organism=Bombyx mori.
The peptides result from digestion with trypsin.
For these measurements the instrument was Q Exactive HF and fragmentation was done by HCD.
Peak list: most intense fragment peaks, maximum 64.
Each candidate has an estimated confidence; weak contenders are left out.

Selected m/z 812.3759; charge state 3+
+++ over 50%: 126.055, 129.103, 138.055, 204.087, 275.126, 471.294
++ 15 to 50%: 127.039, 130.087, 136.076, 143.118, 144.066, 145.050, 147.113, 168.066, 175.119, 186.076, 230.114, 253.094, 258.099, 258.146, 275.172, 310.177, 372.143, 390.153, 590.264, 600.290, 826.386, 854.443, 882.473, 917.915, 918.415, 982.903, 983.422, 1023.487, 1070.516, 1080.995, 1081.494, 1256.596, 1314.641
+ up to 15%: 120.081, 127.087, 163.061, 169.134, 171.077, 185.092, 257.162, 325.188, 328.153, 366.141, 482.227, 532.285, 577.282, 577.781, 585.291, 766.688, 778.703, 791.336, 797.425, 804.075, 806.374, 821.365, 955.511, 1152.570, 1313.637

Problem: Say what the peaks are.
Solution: y1-H2O = 129.10, y1-NH3 = 130.09, y1 = 147.11, y2-H2O = 257.16, y2-NH3 = 258.15, b2 = 275.13, y2 = 275.17, PVQ internal = 325.19, b3-H2O = 372.14, b3 = 390.15, y4 = 471.29, b8++ = 482.23, b10++ = 590.26, b5 = 600.29, y20+++ = 766.69, b13++ = 791.34, y7 = 797.43, precursor-H2O+++ = 806.37, b7 = 826.39, y8 = 854.44, y16++ = 918.42, y18++ = 1023.49, y10 = 1070.52, y19++ = 1081.00, y19++ isotope = 1081.49, y11 = 1256.60

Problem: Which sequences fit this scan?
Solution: HHDPLPEHSEWSEGPNDPVQK
Estimated probability: 0.99
Also possible: none